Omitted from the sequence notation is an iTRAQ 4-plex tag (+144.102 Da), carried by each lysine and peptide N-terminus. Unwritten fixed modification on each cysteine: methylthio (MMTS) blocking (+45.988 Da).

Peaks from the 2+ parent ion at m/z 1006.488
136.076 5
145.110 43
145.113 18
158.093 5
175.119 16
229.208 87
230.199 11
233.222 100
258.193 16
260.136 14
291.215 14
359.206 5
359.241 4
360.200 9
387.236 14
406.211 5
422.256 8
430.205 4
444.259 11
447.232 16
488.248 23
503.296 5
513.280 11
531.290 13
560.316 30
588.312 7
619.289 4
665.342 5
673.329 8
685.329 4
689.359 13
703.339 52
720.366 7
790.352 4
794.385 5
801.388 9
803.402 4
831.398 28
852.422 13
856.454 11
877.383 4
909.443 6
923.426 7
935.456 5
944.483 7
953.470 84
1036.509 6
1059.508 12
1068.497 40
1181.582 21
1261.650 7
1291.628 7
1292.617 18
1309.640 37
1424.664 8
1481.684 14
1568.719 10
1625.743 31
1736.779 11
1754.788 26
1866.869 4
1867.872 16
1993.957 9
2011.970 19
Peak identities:
175.119,y1 +R
360.200,y4 +GGA
447.232,y5 +S
560.316,y6 +L
689.359,y7 +E
852.422,y8 +Y
953.470,y9 +T
1068.497,y10 +D
1181.582,y11 +I
1309.640,y12 +Q
1424.664,y13 +D
1481.684,y14 +G
1568.719,y15 +S
1625.743,y16 +G
1754.788,y17 +E
258.193,b1 +I
387.236,b2 +E
444.259,b3 +G
531.290,b4 +S
588.312,b5 +G
703.339,b6 +D
831.398,b7 +Q
944.483,b8 +I
1059.508,b9 +D
158.093,y1-17
430.205,y5-17
935.456,y9-18
1291.628,y12-18
1292.617,y12-17
1736.779,y17-18
513.280,b4-18
685.329,b6-18
230.199,a1
359.241,a2
503.296,a4
803.402,a7
2011.970,precursor
136.076,imm. Y
145.110,tag ion
Sequences that fit:
1. IEGSGDQIDTYELSGGAR: 0.99
Explained intensity: 64%
Bond coverage: 15 of 17
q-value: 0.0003
Taxon: Mus musculus
Residues whose order the peaks leave open: G15-A17

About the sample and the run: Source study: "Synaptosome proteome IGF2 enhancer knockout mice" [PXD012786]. This sample is of Mus musculus origin. The protein sample was treated with trypsin for digestion. The spectra were recorded on Q Exactive.